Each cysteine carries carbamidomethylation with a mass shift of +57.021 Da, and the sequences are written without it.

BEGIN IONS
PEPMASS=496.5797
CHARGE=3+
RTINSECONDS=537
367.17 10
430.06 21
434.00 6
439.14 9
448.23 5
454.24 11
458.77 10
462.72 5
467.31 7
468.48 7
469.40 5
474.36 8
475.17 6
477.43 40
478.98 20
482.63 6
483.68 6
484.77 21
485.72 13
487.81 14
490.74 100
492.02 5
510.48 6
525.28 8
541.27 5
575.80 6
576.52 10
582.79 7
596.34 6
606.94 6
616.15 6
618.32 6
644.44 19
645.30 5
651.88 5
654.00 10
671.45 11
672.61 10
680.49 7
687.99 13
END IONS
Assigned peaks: 541.27 y_4; 575.80 y_9++; 644.44 y_10++; 430.06 y_10+++; 687.99 y_11++; 367.17 b_6++; 474.36 b_8++; 671.45 b_11++; 490.74 prec-H2O+++
Match: LSHHEETLQHEK (99%)
Modified residues: none; Chemical formula: C63H98N20O22; Calculated mass: 1486.7165 Da; Precursor error: +0.5 ppm; Matched intensity: 40%; Backbone bonds with an ion: 6 of 11; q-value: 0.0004; Termini: one end was not made by the enzyme; Residues the ladder does not order: H4-E6, T7-L8, Q9-E11

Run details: Recorded for this sample: run type: standard; material: synthetic tryptic peptide pool. Acquisition details: instrument Orbitrap Fusion ETD, fragmentation CID. The fragment scans are low resolution (about ±0.5 m/z). Sample: chemically synthesised peptides.